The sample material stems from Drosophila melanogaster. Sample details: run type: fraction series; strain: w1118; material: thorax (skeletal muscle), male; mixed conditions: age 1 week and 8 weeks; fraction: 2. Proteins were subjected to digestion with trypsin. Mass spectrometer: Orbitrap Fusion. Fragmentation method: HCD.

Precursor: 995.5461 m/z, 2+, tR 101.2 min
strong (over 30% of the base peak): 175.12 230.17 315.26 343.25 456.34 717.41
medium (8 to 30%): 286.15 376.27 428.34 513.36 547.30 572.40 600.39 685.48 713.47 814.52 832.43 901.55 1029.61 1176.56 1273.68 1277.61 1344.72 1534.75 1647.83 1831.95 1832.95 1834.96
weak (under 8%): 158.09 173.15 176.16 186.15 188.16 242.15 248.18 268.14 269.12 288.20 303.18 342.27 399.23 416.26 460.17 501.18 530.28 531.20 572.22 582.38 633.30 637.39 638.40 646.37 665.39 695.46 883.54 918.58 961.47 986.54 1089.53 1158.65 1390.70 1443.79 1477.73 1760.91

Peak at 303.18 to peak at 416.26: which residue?
It works out to 113.08, which fits leucine or isoleucine (L/I) (residue mass 113.08).

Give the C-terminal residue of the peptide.
Arginine, R.

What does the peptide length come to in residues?
The peptide has 16 residues.

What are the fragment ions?
y1 +R = 175.12, y2 +Q = 303.18, y3 +L = 416.26, y4 +M = 547.30, y5 +V = 646.37, y6 +A = 717.41, y7 +D = 832.43, y8 +E = 961.47, y9 +Q = 1089.53, y10 +S = 1176.56, y11 +T = 1277.61, y12 +L = 1390.70, y13 +S = 1477.73, y14 +G = 1534.75, y15 +L = 1647.83, b1 +[+229.1629]-L = 343.25, b2 +L = 456.34, b3 +G = 513.36, b4 +S = 600.39, b5 +L = 713.47, b6 +T = 814.52, b7 +S = 901.55, b8 +Q = 1029.61, b9 +E = 1158.65, b10 +D = 1273.68, b11 +A = 1344.72, b12 +V = 1443.79, y1-NH3 = 158.09, y2-NH3 = 286.15, y3-NH3 = 399.23, y4-NH3 = 530.28, b4-H2O = 582.38, b5-H2O = 695.46, b7-H2O = 883.54, a1 = 315.26, a2 = 428.34, a4 = 572.40, a5 = 685.48, prec-H2O^2 = 986.54, internal LQ = 242.15, internal SQED = 460.17, tag ion = 230.17

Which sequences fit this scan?
[+229.1629]-LLGSLTSQEDAVMLQR
Confidence in the match: 99%